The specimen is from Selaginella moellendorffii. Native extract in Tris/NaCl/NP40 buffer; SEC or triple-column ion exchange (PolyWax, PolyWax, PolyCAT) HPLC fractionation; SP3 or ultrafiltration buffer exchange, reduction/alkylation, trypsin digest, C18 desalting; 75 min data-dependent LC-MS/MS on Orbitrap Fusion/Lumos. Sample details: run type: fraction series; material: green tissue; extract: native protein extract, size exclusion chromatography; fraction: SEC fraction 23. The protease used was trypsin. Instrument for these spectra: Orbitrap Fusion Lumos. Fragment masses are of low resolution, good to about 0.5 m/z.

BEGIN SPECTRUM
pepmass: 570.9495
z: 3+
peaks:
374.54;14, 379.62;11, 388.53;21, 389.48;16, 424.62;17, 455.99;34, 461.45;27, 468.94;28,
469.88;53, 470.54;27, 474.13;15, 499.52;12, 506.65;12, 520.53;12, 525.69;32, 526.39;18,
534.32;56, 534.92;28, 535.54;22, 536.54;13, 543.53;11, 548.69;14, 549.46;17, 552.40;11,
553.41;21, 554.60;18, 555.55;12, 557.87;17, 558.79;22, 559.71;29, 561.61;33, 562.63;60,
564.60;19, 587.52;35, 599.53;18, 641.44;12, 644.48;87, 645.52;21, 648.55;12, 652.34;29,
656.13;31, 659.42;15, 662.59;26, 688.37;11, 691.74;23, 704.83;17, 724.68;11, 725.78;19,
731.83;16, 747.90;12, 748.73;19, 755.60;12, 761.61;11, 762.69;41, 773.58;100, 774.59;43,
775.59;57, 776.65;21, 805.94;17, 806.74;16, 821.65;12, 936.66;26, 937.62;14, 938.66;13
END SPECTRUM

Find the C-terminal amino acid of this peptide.
The residue is lysine (K).

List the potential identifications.
YRVENLYEGPLDDK 99%

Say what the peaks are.
388.53 -> b6²⁺, 468.94 -> y8²⁺, 469.88 -> b7²⁺, 525.69 -> y9²⁺, 534.32 -> b8²⁺, 587.52 -> y5, 644.48 -> y6, 662.59 -> b5, 725.78 -> b12²⁺, 773.58 -> y7, 775.59 -> b6, 776.65 -> b6 isotope, 936.66 -> y8, 937.62 -> y8 isotope

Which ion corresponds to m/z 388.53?
Ion b6²⁺ is the peak at m/z 388.53: the first 6 residues (YRVENL), charge 2+.